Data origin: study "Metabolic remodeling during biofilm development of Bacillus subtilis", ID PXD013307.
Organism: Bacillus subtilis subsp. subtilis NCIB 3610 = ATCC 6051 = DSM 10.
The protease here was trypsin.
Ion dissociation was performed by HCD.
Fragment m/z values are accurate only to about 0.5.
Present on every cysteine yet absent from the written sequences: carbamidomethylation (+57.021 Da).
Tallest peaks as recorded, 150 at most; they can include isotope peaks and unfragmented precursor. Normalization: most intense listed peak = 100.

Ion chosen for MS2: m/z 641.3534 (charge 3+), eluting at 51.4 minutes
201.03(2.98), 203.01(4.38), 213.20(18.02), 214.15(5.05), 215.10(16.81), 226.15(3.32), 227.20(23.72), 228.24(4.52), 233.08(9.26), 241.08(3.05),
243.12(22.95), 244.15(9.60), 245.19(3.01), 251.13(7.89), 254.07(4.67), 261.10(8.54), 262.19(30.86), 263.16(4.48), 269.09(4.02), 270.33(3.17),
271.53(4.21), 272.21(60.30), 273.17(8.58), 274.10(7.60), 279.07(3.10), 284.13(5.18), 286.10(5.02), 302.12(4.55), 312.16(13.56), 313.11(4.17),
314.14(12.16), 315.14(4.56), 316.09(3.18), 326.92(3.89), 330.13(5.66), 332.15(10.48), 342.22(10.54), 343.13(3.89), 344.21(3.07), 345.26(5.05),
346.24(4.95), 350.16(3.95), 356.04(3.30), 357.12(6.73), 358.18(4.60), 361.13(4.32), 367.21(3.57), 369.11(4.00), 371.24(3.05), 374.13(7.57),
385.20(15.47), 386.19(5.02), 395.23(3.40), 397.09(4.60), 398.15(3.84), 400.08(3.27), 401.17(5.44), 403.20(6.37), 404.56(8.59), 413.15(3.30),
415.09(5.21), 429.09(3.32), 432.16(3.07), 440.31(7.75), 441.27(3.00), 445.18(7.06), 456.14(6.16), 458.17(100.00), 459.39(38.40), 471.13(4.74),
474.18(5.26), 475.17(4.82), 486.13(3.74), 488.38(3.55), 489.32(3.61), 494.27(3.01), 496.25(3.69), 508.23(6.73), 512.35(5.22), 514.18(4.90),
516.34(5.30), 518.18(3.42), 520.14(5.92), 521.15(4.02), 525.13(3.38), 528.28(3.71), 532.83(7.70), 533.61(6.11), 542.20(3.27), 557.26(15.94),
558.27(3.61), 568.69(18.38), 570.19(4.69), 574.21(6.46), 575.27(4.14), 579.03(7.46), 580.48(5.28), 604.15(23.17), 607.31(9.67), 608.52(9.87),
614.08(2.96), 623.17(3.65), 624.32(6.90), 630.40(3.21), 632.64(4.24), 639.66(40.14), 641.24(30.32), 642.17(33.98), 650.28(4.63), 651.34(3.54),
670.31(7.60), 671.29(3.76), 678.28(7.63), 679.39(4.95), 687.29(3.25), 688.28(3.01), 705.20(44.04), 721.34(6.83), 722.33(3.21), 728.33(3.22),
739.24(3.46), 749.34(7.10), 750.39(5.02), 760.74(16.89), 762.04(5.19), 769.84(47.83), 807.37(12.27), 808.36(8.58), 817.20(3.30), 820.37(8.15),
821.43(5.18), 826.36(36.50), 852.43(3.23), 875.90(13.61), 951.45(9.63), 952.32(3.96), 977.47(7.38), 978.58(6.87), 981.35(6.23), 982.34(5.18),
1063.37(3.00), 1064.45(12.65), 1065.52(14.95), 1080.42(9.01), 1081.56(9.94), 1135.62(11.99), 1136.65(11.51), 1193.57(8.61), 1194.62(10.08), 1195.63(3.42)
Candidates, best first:
#1 TAVIEMAAASGLHLVPVDK (very strong, 99%)
Calculated monoisotopic mass: 1921.0343 Da; Share of listed intensity explained: 35%; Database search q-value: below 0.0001; Protein: Glycerate kinase (glxK, P42100); Order taken from the database: T1-A2, M6-A7, G11-L12, D18-K19
Annotation: y2 = 262.19, b3 = 272.21, y3 = 361.13, b4-H2O = 367.21, b4 = 385.20, b4 13C = 386.19, y4 = 458.17, b5-H2O = 496.25, b5 = 514.18, y5 = 557.26, y11++ = 568.69, y12++ = 604.15, y6 = 670.31, y6 13C = 671.29, y14++ = 705.20, y15++ = 769.84, y7 = 807.37, y16++ = 826.36, y17++ = 875.90, y9 = 977.47, y10 = 1064.45, y11 = 1135.62